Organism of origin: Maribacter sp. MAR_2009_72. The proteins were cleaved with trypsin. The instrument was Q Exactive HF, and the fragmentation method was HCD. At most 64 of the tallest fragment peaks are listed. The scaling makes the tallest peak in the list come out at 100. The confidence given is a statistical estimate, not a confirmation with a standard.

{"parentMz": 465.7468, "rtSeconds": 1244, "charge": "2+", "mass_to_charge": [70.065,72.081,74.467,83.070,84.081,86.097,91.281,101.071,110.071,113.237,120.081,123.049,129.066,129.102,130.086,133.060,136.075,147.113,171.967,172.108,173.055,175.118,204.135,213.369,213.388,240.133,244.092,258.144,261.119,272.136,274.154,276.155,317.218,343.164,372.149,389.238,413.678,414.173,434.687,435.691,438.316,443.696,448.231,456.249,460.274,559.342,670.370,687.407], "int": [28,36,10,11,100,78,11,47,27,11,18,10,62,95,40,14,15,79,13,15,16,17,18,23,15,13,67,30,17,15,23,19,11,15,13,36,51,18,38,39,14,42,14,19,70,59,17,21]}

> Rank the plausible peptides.
#1 AGDQVALEK, probability 99%

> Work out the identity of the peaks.
72.081 [imm V], 84.081 [imm K-NH3], 86.097 [imm L/I], 101.071 [a2], 129.066 [b2], 129.102 [y1-H2O], 130.086 [y1-NH3], 147.113 [y1], 173.055 [internal-GD], 244.092 [b3], 258.144 [y2-H2O], 276.155 [y2], 372.149 [b4], 389.238 [y3], 460.274 [y4], 559.342 [y5], 670.370 [y6-NH3], 687.407 [y6]